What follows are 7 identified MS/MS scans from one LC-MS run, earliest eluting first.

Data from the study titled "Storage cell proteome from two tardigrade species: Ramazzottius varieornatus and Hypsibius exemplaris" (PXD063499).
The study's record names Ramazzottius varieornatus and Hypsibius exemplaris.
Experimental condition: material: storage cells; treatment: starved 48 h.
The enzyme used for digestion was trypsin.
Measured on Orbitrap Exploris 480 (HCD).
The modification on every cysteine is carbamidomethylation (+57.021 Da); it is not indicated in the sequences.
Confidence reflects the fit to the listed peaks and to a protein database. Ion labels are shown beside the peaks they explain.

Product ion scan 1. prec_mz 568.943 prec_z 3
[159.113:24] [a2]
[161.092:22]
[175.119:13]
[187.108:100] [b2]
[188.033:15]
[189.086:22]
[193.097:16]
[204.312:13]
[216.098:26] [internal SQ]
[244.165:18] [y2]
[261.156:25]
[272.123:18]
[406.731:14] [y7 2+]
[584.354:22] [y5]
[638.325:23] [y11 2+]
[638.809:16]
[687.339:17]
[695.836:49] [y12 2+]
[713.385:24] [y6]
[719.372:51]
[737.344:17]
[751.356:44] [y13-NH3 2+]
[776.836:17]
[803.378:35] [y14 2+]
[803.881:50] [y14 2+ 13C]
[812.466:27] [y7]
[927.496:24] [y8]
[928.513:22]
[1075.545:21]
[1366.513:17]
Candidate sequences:
1. VSQDNSFDVERPSPK (99%)
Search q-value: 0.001 | Protein's organism: Hypsibius exemplaris

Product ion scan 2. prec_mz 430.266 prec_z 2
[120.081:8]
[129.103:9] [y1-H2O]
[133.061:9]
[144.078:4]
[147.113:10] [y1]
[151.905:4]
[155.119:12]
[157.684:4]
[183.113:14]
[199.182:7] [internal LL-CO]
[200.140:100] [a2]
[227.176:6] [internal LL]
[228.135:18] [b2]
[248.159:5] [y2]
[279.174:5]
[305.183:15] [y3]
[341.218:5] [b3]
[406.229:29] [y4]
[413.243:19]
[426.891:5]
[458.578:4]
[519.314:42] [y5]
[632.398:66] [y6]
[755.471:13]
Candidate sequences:
1. NLLLTGTK (99%)
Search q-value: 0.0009 | Protein's organism: Hypsibius exemplaris

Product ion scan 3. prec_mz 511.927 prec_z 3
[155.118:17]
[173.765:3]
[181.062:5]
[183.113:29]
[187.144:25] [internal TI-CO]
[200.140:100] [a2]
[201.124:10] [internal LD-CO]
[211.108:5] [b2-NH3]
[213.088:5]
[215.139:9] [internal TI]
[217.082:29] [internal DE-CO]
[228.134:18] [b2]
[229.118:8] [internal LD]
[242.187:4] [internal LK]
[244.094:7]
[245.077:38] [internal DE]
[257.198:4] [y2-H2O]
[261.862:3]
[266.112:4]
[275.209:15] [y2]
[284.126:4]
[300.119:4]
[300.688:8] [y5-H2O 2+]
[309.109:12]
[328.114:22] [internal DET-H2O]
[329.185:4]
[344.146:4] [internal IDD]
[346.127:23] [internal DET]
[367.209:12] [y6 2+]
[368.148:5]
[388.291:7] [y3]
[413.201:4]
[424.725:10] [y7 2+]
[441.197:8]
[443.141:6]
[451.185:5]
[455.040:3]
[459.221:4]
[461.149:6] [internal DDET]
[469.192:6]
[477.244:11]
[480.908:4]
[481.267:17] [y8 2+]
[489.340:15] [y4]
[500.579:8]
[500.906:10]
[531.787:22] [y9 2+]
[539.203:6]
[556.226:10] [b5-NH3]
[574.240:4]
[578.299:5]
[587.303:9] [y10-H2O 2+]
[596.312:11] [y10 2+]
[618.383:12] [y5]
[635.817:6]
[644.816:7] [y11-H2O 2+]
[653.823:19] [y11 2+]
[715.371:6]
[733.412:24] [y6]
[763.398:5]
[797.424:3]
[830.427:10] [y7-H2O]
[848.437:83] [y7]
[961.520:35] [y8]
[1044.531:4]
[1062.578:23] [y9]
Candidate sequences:
1. NLDETIDDETLKK (99%)
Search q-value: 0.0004 | Protein's organism: Hypsibius exemplaris

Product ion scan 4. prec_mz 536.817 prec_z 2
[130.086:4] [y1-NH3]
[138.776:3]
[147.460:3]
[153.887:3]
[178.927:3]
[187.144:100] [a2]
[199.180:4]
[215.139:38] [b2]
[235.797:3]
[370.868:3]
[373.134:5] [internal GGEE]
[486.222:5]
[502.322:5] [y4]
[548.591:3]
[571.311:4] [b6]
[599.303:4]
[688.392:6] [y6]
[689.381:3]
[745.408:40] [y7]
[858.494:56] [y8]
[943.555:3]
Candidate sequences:
1. TLLGGEELLK (90%)
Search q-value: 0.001 | Protein's organism: Hypsibius exemplaris

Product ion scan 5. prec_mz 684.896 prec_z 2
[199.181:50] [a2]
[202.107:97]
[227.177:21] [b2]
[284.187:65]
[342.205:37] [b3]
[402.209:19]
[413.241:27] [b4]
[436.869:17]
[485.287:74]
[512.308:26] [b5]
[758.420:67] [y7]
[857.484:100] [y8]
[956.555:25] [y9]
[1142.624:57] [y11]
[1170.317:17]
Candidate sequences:
1. ILDAVVAQEAIAR (90%)
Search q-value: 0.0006 | Protein's organism: Hypsibius exemplaris

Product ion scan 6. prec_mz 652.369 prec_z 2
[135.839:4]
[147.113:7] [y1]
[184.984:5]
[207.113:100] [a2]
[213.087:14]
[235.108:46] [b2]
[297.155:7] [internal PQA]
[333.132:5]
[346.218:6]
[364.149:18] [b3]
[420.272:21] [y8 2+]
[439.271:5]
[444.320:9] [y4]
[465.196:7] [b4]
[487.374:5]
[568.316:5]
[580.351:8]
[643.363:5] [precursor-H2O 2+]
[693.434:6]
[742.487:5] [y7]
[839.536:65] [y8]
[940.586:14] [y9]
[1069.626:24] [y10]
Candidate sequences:
1. SFETPQAVALLK (99%)
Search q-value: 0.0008 | Protein's organism: Hypsibius exemplaris

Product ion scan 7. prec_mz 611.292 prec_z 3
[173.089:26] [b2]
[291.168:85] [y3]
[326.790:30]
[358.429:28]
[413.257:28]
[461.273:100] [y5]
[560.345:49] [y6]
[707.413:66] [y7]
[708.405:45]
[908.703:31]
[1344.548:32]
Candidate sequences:
1. TAESLYEDSEFVGISGK (90%)
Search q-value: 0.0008 | Protein's organism: Hypsibius exemplaris